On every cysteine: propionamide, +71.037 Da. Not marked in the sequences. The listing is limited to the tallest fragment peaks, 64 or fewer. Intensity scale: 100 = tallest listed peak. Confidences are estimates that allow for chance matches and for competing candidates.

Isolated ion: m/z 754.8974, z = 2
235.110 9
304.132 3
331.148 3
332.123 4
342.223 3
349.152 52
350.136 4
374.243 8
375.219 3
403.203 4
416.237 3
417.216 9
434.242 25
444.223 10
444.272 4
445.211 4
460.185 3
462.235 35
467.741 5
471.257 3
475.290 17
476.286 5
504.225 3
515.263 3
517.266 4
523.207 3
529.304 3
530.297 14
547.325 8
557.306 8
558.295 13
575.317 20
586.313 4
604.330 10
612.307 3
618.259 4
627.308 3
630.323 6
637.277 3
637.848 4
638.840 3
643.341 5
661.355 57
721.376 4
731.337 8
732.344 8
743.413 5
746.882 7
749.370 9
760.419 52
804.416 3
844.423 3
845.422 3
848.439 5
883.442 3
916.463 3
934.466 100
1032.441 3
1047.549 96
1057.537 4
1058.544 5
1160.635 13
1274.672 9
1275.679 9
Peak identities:
| m/z | ion |
|---|---|
| 934.47 | y9 |
| 1047.55 | y10 |
| 661.36 | y7 |
| 349.15 | b3 |
| 760.42 | y8 |
| 462.24 | b4 |
| 434.24 | a4 |
| 575.32 | b5 |
| 475.29 | y5 |
| 558.30 | b5-NH3 |
| 1160.64 | y11 |
| 604.33 | y6 |
| 444.22 | b4-H2O |
| 1275.68 | y12 isotope |
| 235.11 | b2 |
| 749.37 | b6 |
| 1274.67 | y12 |
| 557.31 | b5-H2O |
| 732.34 | b6-NH3 |
| 374.24 | y4 |
| 547.33 | a5 |
| 848.44 | b7 |
| 643.34 | y7-H2O |
| 467.74 | y9++ |
| 445.21 | b4-NH3 |
| 637.85 | y12++ |
| 721.38 | a6 |
| 586.31 | y6-H2O |
| 332.12 | b3-NH3 |
| 331.15 | int. CVG |
| 916.46 | y9-H2O |
| 460.19 | int. CVGE |
| 515.26 | int. NILC |
Possible peptides:
1) SFNILCVGETGIGK (99%)
Molecular formula: C66H109N17O21S
Error: +6.5 ppm
Explained intensity: 82%
Bond coverage: 9 of 13
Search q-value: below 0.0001
Source protein: Septin-8 (SEPTIN8, Q92599)
Organism: Homo sapiens
Peptide ends: one end was not made by the enzyme
Residues the ladder does not order: S1-F2, G11-K14

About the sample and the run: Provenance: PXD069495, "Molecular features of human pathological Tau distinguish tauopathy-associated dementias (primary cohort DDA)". The sample was prepared from Homo sapiens. Conditions of this sample: material: cerebral cortex; clinical group: Alzheimer disease; extract: sarkosyl-insoluble fraction. Digestion: trypsin. MS/MS acquired on timsTOF Pro.